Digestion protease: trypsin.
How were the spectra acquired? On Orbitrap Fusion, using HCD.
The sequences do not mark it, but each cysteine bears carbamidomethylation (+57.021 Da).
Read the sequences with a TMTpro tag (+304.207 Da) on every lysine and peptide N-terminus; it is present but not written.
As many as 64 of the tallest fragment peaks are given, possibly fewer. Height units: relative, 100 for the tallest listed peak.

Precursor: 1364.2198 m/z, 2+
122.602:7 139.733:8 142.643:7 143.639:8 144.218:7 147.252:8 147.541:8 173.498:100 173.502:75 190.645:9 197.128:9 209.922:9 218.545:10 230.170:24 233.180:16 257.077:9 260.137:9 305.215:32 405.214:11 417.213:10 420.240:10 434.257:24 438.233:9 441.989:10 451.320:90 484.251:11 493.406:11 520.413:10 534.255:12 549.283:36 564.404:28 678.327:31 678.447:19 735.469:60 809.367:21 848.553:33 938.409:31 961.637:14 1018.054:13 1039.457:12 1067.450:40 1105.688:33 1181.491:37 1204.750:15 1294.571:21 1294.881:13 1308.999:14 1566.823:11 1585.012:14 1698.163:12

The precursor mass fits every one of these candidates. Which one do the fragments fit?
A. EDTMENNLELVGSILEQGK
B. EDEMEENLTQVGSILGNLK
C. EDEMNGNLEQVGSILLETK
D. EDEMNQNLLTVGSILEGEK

Option B.

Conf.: 0.99
Assigned peaks: y1 451.32; y2 564.40; y3 678.45; y4 735.47; y5 848.55; y6 961.64; y8 1105.69; y9 1204.75; b1 434.26; b2 549.28; b3 678.33; b4 809.37; b5 938.41; b6 1067.45; b7 1181.49; b8 1294.57; a6 1039.46; whole tag 305.22